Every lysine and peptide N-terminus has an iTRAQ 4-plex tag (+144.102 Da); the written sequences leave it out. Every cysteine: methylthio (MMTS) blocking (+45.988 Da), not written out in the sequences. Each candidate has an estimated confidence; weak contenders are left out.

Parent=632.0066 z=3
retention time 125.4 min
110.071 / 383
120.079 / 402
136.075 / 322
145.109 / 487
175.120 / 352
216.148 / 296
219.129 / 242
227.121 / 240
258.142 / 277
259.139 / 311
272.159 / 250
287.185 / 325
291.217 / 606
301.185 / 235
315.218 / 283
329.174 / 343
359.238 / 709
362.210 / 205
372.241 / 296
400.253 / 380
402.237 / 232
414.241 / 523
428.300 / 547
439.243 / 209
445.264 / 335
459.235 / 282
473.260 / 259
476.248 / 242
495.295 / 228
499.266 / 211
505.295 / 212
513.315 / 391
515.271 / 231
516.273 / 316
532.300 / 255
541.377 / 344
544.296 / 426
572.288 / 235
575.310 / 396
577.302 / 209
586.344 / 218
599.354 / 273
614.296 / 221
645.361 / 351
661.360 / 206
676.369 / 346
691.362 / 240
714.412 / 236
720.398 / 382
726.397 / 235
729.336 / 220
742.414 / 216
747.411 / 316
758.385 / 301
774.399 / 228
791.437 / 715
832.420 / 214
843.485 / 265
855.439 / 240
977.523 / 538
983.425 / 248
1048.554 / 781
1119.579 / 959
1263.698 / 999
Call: GLLLFSENEAYVAPAR
Estimated confidence: confident, 99%
PTMs: only the fixed ones
Monoisotopic mass: 1893.0118 Da
Protein: Alpha/beta hydrolase (DN052_10215, A0A2W1K2M2)
Organism: Acidithiobacillus ferrooxidans
Identified fragments:
110.071 / 383 "?"
120.079 / 402 "F immonium"
136.075 / 322 "Y immonium"
145.109 / 487 "cleaved tag"
175.120 / 352 "y1"
216.148 / 296 "?"
219.129 / 242 "?"
227.121 / 240 "?"
258.142 / 277 "?"
259.139 / 311 "?"
272.159 / 250 "?"
287.185 / 325 "?"
291.217 / 606 "?"
301.185 / 235 "?"
315.218 / 283 "b2"
329.174 / 343 "?"
359.238 / 709 "?"
362.210 / 205 "?"
372.241 / 296 "?"
400.253 / 380 "?"
402.237 / 232 "?"
414.241 / 523 "y4"
428.300 / 547 "b3"
439.243 / 209 "?"
445.264 / 335 "?"
459.235 / 282 "?"
473.260 / 259 "?"
476.248 / 242 "?"
495.295 / 228 "?"
499.266 / 211 "?"
505.295 / 212 "?"
513.315 / 391 "y5"
515.271 / 231 "?"
516.273 / 316 "?"
532.300 / 255 "?"
541.377 / 344 "b4"
544.296 / 426 "?"
572.288 / 235 "?"
575.310 / 396 "?"
577.302 / 209 "?"
586.344 / 218 "?"
599.354 / 273 "?"
614.296 / 221 "?"
645.361 / 351 "?"
661.360 / 206 "?"
676.369 / 346 "y6"
691.362 / 240 "?"
714.412 / 236 "?"
720.398 / 382 "?"
726.397 / 235 "?"
729.336 / 220 "?"
742.414 / 216 "?"
747.411 / 316 "y7"
758.385 / 301 "?"
774.399 / 228 "?"
791.437 / 715 "?"
832.420 / 214 "?"
843.485 / 265 "?"
855.439 / 240 "?"
977.523 / 538 "?"
983.425 / 248 "?"
1048.554 / 781 "?"
1119.579 / 959 "?"
1263.698 / 999 "?"

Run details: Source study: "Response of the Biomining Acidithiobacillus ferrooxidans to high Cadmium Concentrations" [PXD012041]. Sample: Acidithiobacillus ferrooxidans ATCC 53993. Conditions of this sample: strain: ATCC 53993; material: cells; itraq mix: control (114), adapted to 100 mM CdSO4 (115), 60 min shock in 75 mM CdSO4 (116). Digestion was done with trypsin. Data acquired on TripleTOF 5600.